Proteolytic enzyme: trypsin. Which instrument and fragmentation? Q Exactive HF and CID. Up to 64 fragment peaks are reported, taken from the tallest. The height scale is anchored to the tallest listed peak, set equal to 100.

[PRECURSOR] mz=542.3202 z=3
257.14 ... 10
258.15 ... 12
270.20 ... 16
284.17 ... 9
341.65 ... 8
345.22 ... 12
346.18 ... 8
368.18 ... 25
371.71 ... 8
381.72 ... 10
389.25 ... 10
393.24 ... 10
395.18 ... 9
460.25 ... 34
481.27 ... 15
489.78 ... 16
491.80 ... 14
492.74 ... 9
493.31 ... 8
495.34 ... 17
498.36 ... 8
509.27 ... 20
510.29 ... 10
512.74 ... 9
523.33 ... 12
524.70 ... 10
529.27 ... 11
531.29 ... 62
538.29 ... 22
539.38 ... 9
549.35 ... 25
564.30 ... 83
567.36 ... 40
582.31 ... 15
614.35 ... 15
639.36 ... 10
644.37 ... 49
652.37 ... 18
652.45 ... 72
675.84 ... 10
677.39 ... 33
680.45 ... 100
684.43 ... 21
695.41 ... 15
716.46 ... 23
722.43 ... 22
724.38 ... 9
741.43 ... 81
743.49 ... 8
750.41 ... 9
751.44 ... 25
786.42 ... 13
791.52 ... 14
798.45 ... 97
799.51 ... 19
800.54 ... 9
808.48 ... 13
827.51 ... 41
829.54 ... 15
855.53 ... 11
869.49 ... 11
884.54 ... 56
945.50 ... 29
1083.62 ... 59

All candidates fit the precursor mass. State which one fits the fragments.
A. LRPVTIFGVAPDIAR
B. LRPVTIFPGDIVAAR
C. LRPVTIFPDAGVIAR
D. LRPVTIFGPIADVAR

Final answer: D, LRPVTIFGPIADVAR. Matches among the b and y ions: 8 for A, 7 for B, 6 for C and 12 for D.

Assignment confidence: 0.99
Fragment assignments: b6 (680.45) | y8 (798.45) | y7 (741.43) | a6 (652.45) | y5 (531.29) | b8 (884.54) | y6 (644.37) | b7 (827.51) | b5 (567.36) | y4 (460.25) | y9 (945.50) | b5-18 (549.35) | a7 (799.51) | b2 (270.20) | y3 (345.22) | y5-18^2 (257.14)